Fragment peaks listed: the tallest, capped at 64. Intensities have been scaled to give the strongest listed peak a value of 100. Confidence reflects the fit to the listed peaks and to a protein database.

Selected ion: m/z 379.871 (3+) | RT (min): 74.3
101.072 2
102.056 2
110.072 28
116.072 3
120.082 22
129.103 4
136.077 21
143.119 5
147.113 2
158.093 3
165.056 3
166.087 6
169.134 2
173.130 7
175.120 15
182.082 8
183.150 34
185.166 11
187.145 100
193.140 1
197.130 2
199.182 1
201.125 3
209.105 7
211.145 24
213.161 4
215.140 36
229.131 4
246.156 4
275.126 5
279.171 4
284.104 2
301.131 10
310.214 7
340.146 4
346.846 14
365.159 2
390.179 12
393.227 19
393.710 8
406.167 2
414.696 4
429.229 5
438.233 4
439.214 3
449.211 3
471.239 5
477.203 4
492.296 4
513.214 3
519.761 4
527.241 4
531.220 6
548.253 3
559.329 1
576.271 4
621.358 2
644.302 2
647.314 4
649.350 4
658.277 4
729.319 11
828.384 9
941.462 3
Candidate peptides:
1. VPLVAMHHAY 0.99
Mods: none
Formula: C53H80N14O12S
Monoisotopic mass: 1136.5801 Da
Protein match: Sarcosine dehydrogenase, mitochondrial (SARDH, Q9UL12)
Protein positions: 286-295
Precursor neutral mass: 1136.591 Da
Residues the ladder does not order: H8-A9
Peaks accounted for:
immonium H	110.072
immonium Y	136.077
a_2	169.134
y_1	182.082
b_2	197.130
b_3	310.214
int(AMH)	340.146
y_9+++	346.846
y_6++	365.159
y_3	390.179
int(MHH)	406.167
y_7++	414.696
int(VAMH)	439.214
y_8++	471.239
int(AMHH)	477.203
y_9++	519.761
y_4	527.241
int(PLVAMH)	649.350
y_5	658.277
y_6	729.319
y_7	828.384
y_8	941.462

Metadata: Material from Homo sapiens was analysed. The sample: method: Q Exactive, LC-MS/MS. Which fragmentation method? HCD.